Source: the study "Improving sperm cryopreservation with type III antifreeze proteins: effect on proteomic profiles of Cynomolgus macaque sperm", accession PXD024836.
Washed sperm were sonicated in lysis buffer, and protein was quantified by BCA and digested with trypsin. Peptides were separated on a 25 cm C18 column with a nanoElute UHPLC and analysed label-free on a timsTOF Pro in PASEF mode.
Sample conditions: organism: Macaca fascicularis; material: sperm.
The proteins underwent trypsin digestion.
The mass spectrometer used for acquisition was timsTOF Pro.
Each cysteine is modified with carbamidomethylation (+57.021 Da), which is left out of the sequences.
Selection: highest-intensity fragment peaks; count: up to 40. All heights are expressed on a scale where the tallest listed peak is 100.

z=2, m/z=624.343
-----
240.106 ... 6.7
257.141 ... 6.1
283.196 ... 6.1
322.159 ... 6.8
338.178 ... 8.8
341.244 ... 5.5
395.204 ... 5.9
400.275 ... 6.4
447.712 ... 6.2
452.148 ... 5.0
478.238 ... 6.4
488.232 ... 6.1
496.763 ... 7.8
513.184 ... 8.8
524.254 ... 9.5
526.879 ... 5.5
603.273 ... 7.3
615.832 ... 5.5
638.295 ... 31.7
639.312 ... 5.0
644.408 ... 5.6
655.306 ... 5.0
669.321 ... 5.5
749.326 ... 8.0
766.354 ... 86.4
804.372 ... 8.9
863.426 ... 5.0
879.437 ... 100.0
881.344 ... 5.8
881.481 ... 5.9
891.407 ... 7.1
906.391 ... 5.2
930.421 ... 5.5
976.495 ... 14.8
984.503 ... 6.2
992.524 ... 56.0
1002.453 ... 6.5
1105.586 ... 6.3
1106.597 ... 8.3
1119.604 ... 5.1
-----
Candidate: AALIIQNWYR
Assignment confidence: very high
Modifications: none | Molecular formula: C59H90N16O14 | Theoretical neutral mass: 1246.6822 Da | Backbone bonds with an ion: 6 of 9 | Precursor neutral mass: 1246.671 Da | Order not fixed by the main ion series: A1-L3, Y9-R10
Fragment matches: {"338.178": "y2", "496.763": "y7++", "524.254": "y3", "615.832": "precursor-NH3++", "638.295": "y4", "749.326": "y5-NH3", "766.354": "y5", "879.437": "y6", "992.524": "y7"}